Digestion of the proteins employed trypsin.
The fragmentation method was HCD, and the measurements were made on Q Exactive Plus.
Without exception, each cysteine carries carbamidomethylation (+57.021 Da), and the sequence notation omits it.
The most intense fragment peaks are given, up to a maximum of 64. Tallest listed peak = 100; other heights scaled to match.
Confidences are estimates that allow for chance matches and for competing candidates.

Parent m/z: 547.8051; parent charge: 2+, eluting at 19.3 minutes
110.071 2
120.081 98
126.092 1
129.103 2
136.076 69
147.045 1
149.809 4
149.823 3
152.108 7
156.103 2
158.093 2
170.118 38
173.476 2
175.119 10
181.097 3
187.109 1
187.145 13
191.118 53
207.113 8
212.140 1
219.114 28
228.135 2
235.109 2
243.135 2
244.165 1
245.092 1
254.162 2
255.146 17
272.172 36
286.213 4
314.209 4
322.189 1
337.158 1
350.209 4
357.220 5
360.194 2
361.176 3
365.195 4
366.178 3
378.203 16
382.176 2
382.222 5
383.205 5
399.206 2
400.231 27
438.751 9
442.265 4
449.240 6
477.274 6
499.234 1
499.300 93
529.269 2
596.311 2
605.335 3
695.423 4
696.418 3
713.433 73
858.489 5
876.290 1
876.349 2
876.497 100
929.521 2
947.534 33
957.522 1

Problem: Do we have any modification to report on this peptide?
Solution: Affirmative: hydroxyisobutyrylation on K4.

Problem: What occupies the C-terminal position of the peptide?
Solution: The residue is arginine (R).

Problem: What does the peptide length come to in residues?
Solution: 8 residues in total.

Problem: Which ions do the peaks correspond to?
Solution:
175.119 → y1
272.172 → y2
400.231 → y3
499.300 → y4
713.433 → y5
357.220 → y5^2
876.497 → y6
438.751 → y6^2
947.534 → y7
219.114 → b2
382.176 → b3
596.311 → b4
158.093 → y1-NH3
254.162 → y2-H2O
255.146 → y2-NH3
382.222 → y3-H2O
383.205 → y3-NH3
191.118 → a2
207.113 → int AY-CO
228.135 → int VQ
235.109 → int AY
286.213 → int K(+86.04)V-CO
314.209 → int K(+86.04)V
350.209 → int YK(+86.04)-CO
378.203 → int YK(+86.04)
442.265 → int K(+86.04)VQ
449.240 → int AYK(+86.04)
477.274 → int YK(+86.04)V
605.335 → int YK(+86.04)VQ
120.081 → imm F
136.076 → imm Y

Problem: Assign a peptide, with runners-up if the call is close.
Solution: FAYK(+86.04)VQPR (0.90)

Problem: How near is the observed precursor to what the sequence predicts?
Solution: The calculated m/z equals 547.8033; accordingly, the error equals +3.3 ppm.

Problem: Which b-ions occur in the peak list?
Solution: b2, b3 and b4.

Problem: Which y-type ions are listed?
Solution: y1, y2, y3, y4, y5, y6 and y7.